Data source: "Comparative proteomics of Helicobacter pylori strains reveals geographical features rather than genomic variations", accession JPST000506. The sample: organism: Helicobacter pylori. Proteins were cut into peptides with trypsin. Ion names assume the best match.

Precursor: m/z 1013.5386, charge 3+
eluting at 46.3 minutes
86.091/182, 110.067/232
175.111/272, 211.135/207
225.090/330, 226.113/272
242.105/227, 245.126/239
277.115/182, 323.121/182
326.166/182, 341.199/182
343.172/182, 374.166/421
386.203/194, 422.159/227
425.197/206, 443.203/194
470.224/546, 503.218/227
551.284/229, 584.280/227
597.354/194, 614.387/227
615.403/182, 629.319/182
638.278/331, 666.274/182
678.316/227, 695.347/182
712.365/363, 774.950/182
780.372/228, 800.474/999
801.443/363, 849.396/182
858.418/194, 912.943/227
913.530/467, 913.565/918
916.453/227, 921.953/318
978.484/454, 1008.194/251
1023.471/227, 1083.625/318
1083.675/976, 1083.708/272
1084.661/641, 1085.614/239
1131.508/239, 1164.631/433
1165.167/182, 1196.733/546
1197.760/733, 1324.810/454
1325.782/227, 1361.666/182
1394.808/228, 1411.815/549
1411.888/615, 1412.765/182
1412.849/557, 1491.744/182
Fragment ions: 242.105 b2 | 374.166 internal-PFE | 422.159 internal-EEY | 470.224 b4 | 503.218 internal-PFEE | 584.280 b5 | 597.354 y5-NH3 | 614.387 y5 | 666.274 internal-PFEEY | 695.347 b6-NH3 | 712.365 b6 | 774.950 y14^2 | 800.474 y7 | 849.396 b14-NH3^2 | 912.943 b15-H2O^2 | 913.530 y8 | 921.953 b15^2 | 978.484 b16^2 | 1083.675 y10 | 1084.661 y10+i | 1196.733 y11 | 1324.810 y12 | 1394.808 y13-NH3 | 1411.815 y13
First choice: [Carbamidomethyl]-SPLDNKPFEEYLHSQIAVIGENILVR
Certainty: 0.40
Other possibilities: none in contention